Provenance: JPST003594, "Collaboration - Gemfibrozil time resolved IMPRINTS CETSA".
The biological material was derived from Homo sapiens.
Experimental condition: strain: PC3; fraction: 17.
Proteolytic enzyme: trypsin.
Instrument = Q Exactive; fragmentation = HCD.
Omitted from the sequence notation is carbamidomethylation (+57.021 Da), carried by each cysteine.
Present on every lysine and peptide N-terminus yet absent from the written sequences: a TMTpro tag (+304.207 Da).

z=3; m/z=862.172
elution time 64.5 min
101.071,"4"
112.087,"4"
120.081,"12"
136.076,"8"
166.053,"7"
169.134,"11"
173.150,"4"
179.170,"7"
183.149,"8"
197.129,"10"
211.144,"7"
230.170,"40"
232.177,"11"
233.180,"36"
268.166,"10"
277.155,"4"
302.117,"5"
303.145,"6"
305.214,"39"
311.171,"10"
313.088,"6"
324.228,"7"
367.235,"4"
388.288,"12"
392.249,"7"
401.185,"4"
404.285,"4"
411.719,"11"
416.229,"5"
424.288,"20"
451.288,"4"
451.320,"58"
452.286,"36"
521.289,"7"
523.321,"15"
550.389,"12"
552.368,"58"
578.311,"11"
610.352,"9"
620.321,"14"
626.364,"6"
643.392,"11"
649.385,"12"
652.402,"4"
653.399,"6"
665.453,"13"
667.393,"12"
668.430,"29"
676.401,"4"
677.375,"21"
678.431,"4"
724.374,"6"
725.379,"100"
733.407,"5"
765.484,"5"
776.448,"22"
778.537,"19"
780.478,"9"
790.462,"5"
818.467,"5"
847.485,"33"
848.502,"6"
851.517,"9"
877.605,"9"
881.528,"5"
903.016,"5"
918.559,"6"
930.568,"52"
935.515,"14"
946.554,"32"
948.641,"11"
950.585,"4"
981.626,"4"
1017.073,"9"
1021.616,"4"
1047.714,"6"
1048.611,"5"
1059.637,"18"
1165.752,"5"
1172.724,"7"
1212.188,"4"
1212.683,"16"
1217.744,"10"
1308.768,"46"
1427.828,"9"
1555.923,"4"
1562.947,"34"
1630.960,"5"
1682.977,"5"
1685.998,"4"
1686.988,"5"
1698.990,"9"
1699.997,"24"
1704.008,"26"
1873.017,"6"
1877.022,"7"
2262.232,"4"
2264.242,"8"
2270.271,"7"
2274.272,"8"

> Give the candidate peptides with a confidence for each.
FASDPILYRPVAVALDTK
Posterior probability: 99%

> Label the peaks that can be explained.
112.09: imm. R-NH3
120.08: imm. F
136.08: imm. Y
268.17: internal PVA
305.21: cleaved tag
324.23: internal PIL
367.24: internal PVAV
424.29: a1
451.32: y1
452.29: b1
523.32: b2
552.37: y2
610.35: b3
643.39: internal PILYR
649.39: y3-H2O
667.39: y3
725.38: b4
780.48: y4
851.52: y5
903.02: b14(2+)
930.57: y14(2+)
935.52: b6
950.59: y6
1017.07: b16(2+)
1021.62: y7
1217.74: y9

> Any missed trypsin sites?
Missed sites: 0.

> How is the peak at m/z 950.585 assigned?
At m/z 950.585: y6, corresponding to the last 6 residues (VALDTK), charge 1+.

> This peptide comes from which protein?
Pyruvate kinase PKM (PKM, P14618), residues 98 to 115.